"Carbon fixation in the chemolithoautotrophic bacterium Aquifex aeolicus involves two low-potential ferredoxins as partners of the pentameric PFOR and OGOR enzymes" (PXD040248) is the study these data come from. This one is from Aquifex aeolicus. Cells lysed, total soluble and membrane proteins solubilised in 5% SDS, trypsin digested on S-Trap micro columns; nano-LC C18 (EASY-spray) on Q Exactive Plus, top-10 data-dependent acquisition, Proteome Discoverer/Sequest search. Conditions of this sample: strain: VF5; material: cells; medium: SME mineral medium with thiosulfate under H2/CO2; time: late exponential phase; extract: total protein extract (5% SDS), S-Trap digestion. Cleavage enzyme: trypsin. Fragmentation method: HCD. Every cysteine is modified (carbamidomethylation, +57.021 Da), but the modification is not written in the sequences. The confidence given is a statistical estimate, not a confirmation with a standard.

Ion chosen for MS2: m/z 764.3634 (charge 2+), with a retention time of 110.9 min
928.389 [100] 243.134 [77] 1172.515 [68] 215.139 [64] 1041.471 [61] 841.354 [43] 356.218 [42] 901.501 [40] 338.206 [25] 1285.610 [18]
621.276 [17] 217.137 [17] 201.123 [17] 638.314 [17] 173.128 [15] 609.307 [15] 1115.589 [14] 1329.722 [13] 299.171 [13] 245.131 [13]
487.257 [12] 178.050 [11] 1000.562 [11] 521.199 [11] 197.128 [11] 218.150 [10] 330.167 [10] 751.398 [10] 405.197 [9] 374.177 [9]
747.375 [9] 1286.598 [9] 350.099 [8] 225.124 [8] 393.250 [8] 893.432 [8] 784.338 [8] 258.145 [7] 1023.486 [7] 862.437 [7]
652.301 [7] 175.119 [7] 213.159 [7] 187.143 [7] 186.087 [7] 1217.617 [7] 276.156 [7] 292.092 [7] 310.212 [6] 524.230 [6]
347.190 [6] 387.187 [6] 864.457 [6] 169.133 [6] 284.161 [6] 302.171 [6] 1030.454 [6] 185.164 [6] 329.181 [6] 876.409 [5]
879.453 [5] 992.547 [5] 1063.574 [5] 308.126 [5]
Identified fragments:
- 276.156: y2
- 405.197: y3
- 621.276: y5
- 784.338: y6
- 841.354: y7
- 928.389: y8
- 1041.471: y9
- 1172.515: y10
- 1285.610: y11
- 243.134: b2
- 356.218: b3
- 487.257: b4
- 258.145: y2-H2O
- 387.187: y3-H2O
- 225.124: b2-H2O
- 338.206: b3-H2O
- 215.139: a2
- 173.128: internal LS-CO
- 201.123: internal LS
- 217.137: internal IM-CO
- 245.131: internal IM
- 308.126: internal SGY
Interpretation: ELIMLSGYSEEEK
Conf.: secure, 99%
Formula: C66H106N14O25S; Monoisotopic mass: 1526.7174 Da; Mass error: -3.4 ppm; Matched intensity: 63%; Bond coverage: 9 of 12; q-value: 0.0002; Source protein: Lon protease (lon, O66605); Protein positions: 501-513; Measured neutral mass: 1526.712 Da; Peptide ends: one end was not made by the enzyme; Stretches of unproven order: E1-L2, S9-E10, E12-K13